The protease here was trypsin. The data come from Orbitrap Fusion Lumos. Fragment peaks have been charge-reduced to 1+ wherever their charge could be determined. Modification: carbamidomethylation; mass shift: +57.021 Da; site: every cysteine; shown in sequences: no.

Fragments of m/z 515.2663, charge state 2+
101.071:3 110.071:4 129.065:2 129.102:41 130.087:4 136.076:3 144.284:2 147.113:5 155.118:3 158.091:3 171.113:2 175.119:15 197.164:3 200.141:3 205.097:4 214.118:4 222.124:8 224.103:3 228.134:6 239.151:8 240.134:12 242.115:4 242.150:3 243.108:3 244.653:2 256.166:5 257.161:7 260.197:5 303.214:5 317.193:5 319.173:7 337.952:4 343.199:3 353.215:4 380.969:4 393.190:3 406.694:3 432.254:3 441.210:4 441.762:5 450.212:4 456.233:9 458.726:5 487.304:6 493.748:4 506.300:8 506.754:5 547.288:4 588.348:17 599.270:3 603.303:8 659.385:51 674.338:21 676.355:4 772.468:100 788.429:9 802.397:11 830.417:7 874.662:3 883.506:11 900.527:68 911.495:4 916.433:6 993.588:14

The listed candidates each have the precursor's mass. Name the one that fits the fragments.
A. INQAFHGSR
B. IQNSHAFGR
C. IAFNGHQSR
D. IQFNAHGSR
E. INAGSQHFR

Final answer: A, INQAFHGSR. How many b and y ions match? 9 for A, 5 for B, 3 for C, 6 for D and 6 for E.

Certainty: confident
Labelled peaks: 175.119: y1 | 319.173: y3 | 456.233: y4 | 603.303: y5 | 674.338: y6 | 802.397: y7 | 916.433: y8 | 458.726: y8^2+ | 228.134: b2 | 158.091: y1-NH3 | 393.190: y7-NH3^2+ | 450.212: y8-NH3^2+ | 200.141: a2 | 506.754: precursor-NH3^2+ | 101.071: imm. Q | 110.071: imm. H